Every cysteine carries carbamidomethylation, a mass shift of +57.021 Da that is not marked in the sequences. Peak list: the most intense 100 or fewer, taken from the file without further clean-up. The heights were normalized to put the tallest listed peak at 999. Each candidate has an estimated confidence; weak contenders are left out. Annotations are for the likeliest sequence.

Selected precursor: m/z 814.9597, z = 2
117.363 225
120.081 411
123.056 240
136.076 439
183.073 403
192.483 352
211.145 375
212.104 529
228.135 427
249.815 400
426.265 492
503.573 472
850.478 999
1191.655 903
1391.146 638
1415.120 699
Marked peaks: [(1191.655, "y10"), (211.145, "b2"), (850.478, "b8"), (136.076, "Imm-Y")]
ID: LPNLNNLAITNYIR 30% / LPNLNNLAITNYLR 30%
Mass alone cannot separate the I and L versions.

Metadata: Sample details: organism: Helicobacter pylori. Proteins were cut into peptides with trypsin.